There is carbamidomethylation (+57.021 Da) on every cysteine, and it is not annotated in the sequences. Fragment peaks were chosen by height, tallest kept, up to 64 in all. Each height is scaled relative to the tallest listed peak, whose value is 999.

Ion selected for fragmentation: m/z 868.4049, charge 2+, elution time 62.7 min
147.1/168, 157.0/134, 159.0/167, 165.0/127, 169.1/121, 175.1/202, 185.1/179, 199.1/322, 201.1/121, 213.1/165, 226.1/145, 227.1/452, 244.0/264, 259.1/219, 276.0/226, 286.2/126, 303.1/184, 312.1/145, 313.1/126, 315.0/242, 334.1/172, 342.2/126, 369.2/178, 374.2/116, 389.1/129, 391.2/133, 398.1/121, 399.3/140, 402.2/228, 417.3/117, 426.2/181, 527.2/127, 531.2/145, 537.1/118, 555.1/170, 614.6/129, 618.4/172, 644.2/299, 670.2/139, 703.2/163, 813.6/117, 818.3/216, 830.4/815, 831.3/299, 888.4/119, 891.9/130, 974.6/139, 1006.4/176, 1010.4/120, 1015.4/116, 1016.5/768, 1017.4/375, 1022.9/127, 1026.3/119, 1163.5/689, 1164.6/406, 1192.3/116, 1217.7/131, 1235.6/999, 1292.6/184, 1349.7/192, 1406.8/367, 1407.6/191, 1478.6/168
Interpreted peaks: 175.1 = y1, 303.1 = y2, 402.2 = y3, 531.2 = y4, 644.2 = y5, 830.4 = y7, 1016.5 = y8, 1163.5 = y9, 1292.6 = y10, 1349.7 = y11, 1406.8 = y12, 259.1 = b2, 157.0 = y1-H2O, 286.2 = y2-NH3, 312.1 = b3-H2O, 369.2 = b4-H2O, 426.2 = b5-H2O, 555.1 = b6-H2O, 888.4 = b8-H2O, 159.0 = immonium W, 831.3 = y7 iso1, 1017.4 = y8 iso1, 1164.6 = y9 iso1, 1407.6 = y12 iso1
Candidate: EEAGGEFWGELEVQR (high)
Molecular formula: C76H110N20O27
Calculated mass: 1734.7849 Da
Precursor error: +5.9 ppm
Intensity explained: 48%
Bond coverage: 12 of 14
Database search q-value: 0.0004
Protein: Ryanodine receptor 1 (RYR1, P21817)
Location: 4535-4549
Species: Homo sapiens
Precursor neutral mass: 1734.795 Da
Order not shown by the fragments: G9-E10

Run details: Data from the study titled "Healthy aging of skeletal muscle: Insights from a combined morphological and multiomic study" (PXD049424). The sample is from Homo sapiens. The sample: material: skeletal muscle biopsy; clinical group: healthy (no neuromuscular disorder); extract: whole tissue protein lysate, tryptic digest. Protease used: trypsin. Mass spectrometer Orbitrap Fusion Lumos, fragmentation HCD. Expect fragment mass errors of up to 0.5 m/z.